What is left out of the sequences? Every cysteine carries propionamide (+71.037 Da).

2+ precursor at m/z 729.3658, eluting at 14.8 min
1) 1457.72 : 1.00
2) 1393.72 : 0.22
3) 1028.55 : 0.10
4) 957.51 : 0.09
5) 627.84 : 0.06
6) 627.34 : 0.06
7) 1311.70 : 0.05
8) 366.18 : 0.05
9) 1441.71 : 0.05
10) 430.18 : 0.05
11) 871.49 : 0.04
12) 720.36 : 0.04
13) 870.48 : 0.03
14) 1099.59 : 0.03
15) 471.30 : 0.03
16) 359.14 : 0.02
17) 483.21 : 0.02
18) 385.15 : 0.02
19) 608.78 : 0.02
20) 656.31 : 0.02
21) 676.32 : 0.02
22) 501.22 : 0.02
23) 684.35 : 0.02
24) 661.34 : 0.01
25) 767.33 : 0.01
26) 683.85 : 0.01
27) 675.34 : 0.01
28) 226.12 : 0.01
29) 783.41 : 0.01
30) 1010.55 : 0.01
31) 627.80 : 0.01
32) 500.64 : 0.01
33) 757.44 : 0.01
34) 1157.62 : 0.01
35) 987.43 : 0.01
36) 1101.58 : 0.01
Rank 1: M[Oxidation]GPGAASGGERPNLK
Chance of being right: 99%
Elemental formula: C59H100N20O21S | Backbone bonds with an ion: 7 of 14
Ions assigned: 1457.72: prec, 1028.55: y10, 957.51: y9, 627.84: y13(2+) iso1, 627.34: y13(2+), 366.18: b5-CH4SO, 430.18: b5, 720.36: prec-H2O(2+), 870.48: y8, 1099.59: y11, 471.30: y4, 359.14: b4, 656.31: b14(2+), 501.22: b6, 767.33: b10-CH4SO, 1010.55: y10-H2O, 987.43: b11

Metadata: The sample was taken from Homo sapiens. Sample conditions: material: cerebral cortex; clinical group: Alzheimer disease; extract: sarkosyl-insoluble fraction. Cleaved with trypsin. MS instrument: timsTOF Pro.